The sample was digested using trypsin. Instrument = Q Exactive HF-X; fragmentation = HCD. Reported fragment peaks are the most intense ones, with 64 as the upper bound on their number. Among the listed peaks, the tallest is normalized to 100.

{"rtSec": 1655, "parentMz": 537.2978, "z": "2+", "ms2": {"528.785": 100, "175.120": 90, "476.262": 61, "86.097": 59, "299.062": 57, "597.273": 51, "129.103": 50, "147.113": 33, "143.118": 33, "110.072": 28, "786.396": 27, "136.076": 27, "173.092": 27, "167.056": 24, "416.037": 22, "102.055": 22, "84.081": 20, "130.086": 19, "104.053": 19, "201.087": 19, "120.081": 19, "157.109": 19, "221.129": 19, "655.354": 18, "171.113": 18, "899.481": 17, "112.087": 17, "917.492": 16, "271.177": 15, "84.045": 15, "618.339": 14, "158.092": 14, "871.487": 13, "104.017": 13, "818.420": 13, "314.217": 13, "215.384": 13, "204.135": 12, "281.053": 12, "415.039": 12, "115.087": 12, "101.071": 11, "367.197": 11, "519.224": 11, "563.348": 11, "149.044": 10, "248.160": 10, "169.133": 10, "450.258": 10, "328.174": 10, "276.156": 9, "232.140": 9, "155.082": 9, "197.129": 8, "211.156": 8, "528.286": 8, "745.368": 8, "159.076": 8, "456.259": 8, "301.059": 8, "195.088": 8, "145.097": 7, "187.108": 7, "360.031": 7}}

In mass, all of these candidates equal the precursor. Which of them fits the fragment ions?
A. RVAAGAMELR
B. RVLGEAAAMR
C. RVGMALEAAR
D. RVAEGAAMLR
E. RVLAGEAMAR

Pick D, RVAEGAAMLR. Matched b and y ions stand at 5 for A, 4 for B, 4 for C, 8 for D and 4 for E.

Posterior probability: 99%
Peaks accounted for:
528.785,precursor-NH3++
175.120,y1
86.097,imm L/I
786.396,b8
102.055,imm E
104.053,imm M
157.109,y1-H2O
655.354,b7
899.481,b9
112.087,imm R-NH3
917.492,y9
271.177,y2-NH3
84.045,imm E-H2O
618.339,y6
158.092,y1-NH3
871.487,a9
818.420,y8
456.259,b4